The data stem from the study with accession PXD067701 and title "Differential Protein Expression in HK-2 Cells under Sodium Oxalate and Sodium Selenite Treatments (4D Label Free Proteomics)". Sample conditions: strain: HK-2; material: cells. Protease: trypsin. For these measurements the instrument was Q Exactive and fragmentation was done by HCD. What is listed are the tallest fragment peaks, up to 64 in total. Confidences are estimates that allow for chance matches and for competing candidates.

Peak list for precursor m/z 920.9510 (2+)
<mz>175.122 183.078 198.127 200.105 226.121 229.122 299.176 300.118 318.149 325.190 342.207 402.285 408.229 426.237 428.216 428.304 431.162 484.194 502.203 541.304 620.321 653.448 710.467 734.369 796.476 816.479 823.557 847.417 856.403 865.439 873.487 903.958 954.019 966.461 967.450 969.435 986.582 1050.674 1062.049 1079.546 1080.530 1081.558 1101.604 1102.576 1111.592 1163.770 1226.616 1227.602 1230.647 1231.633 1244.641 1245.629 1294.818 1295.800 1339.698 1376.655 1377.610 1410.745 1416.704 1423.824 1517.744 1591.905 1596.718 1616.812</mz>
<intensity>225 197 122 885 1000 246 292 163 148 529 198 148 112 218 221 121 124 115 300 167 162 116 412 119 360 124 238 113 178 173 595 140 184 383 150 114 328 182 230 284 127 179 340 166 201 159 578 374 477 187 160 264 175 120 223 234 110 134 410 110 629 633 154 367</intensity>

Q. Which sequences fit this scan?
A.
  SPDMAIFITMNPGYAGR - 99%

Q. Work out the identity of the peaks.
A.
| m/z | ion |
|---|---|
| 175.12 | y1 |
| 620.32 | y6 |
| 734.37 | y7 |
| 966.46 | y9 |
| 1079.55 | y10 |
| 1226.62 | y11 |
| 1339.70 | y12 |
| 1410.75 | y13 |
| 431.16 | b4 |
| 502.20 | b5 |
| 484.19 | b5-H2O |

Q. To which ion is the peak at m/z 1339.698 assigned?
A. You are looking at y12 at m/z 1339.698, which corresponds to the last 12 residues (IFITMNPGYAGR), charge 1+.

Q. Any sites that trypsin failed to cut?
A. It has none.

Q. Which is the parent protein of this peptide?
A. Cytoplasmic dynein 1 heavy chain 1 (DYNC1H1, Q14204), residues 2009 to 2025.